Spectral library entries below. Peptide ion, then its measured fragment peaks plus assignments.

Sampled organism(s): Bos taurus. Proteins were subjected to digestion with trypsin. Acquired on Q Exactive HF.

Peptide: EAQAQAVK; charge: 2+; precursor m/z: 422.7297
    84.045	3 imm. E-H2O
    84.081	2 imm. K-NH3
    101.071	10 imm. Q
    102.055	2 a1
    105.796	1
    129.066	2
    129.102	2 y1-H2O
    130.086	4 y1-NH3
    147.113	10 y1
    155.082	11
    173.092	4 a2
    175.119	9
    183.077	9 b2-H2O
    200.103	5
    201.087	1 b2
    246.181	3 y2
    271.139	2 int. AQA
    283.140	1
    311.135	11 b3-H2O
    313.685	4
    315.179	4
    317.218	7 y3
    332.180	6
    337.150	1
    342.177	2
    359.204	100
    365.145	2
    379.176	1
    382.172	4 b4-H2O
    406.174	2
    428.252	2 y4-NH3
    445.277	3 y4
    516.314	10 y5
    627.344	4 y6-NH3
    644.369	2 y6
Match probability: 0.99

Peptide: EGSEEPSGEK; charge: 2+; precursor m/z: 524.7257
    84.045	5 imm. E-H2O
    84.082	2 imm. K-NH3
    102.055	15 a1
    110.072	3
    129.102	6 y1-H2O
    130.087	3 y1-NH3
    141.067	2
    147.113	8 y1
    155.119	2
    159.077	2 a2
    169.061	9 b2-H2O
    175.119	3
    187.072	4 b2
    189.087	4
    199.071	10
    201.645	5
    212.967	2
    217.082	13
    219.117	7
    228.099	3
    234.146	2
    238.083	2
    241.082	6
    256.093	7 b3-H2O
    259.092	5
    259.135	3 y5++
    274.104	3 b3
    310.103	3
    328.114	6 int. SEE-H2O
    333.176	7 y3
    339.130	2
    346.125	5 int. SEE
    357.141	2
    367.124	22
    371.156	7 int. EPSG
    385.136	8 b4-H2O
    389.170	2
    393.213	4
    399.169	2
    401.166	2
    401.725	10
    402.284	3
    404.678	2
    413.683	3
    420.209	7 y4
    422.688	3 y8-H2O++
    430.242	2
    478.156	6
    479.266	10
    488.702	3
    492.777	100
    496.167	5
    497.707	6
    499.252	4 y5-H2O
    515.772	3
    516.263	3
    517.262	70 y5
    628.293	8 y6-H2O
    646.305	12 y6
    757.339	4 y7-H2O
    775.344	4 y7
    785.418	3
    862.376	3 y8
    919.390	2
Match probability: 0.99

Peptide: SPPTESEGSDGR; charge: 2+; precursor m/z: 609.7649
    129.102	6
    134.919	5
    157.083	8
    157.097	100 a2
    185.092	55 b2
    199.109	6 int. PT
    201.087	8
    212.953	10
    212.976	12
    232.141	36 y2
    234.077	6
    282.147	5 b3
    287.694	5
    312.558	6
    355.071	14
    383.188	6 b4
    443.821	5
    491.221	16 y5
    508.723	6 y10-H2O++
    517.719	27 y10++
    545.285	12
    560.748	5
    566.248	46 y11++
    620.263	6 y6
    707.294	22 y7
    836.332	9 y8
    937.375	12 y9
    1034.437	94 y10
    1184.075	6
Match probability: 0.99

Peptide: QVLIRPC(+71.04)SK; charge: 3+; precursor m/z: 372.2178
    81.744	7
    84.045	13 imm. Q-NH3
    84.081	65 imm. K-NH3
    84.354	5
    86.097	100 imm. L/I
    110.071	19
    112.087	8 imm. R-NH3
    129.055	33
    129.064	7
    129.103	54 y1-H2O
    129.227	6
    130.086	16 y1-NH3
    132.074	11
    133.061	9
    136.075	17
    143.118	9
    147.065	13
    147.112	37 y1
    149.081	8
    151.895	6
    171.113	8
    175.119	14
    182.129	25
    183.113	33
    185.165	13
    200.139	11 a2
    216.134	6 y2-H2O
    234.144	10 y2
    285.009	12
    286.010	15
    303.562	9
    323.164	10
    324.195	8 b3-NH3
    331.176	25 y5++
    356.068	41
    358.197	11
    366.214	63 precursor-H2O+++
    387.718	39 y6++
    396.236	8
    444.260	64 y7++
    483.332	9
    505.238	8 y4
    516.287	12
    531.286	11
    597.277	9
    645.321	11
    858.616	7
Match probability: 0.99

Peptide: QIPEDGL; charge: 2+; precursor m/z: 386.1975
    70.066	17 imm. P
    72.081	4
    84.045	2 imm. E-H2O
    84.081	2
    86.097	100 imm. L/I
    86.103	1
    88.040	5 imm. D
    97.636	1
    102.055	1 imm. E
    110.071	3
    120.081	3
    129.066	3
    129.101	2
    130.086	1
    132.102	36 y1
    132.114	1
    136.075	1
    143.118	6
    147.113	2
    157.133	4
    159.438	1
    185.128	2
    189.123	10 y2
    196.145	6
    197.128	15
    199.106	2 int. PE-CO
    204.133	2
    205.052	1
    212.973	3
    214.155	14 a2
    224.139	12 b2-H2O
    225.123	4 b2-NH3
    227.103	9 int. PE
    233.617	1
    240.134	8
    242.149	8 b2
    279.635	2
    288.642	1
    301.115	2
    304.148	2 y3
    322.172	1 b3-NH3
    336.179	2
    339.204	2 b3
    342.128	13 int. PED
    345.686	1
    349.184	4
    351.167	3
    369.175	2
    381.142	3
    399.151	13 int. PEDG
    414.198	1
    431.216	1
    448.220	1
    450.236	4 b4-H2O
    461.234	1
    466.228	7
    468.247	3 b4
    512.236	3 y5-H2O
    527.208	4
    530.245	2 y5
    565.259	2 b5-H2O
    612.300	2 a6
    622.287	3 b6-H2O
    640.292	3 b6
Match probability: 0.95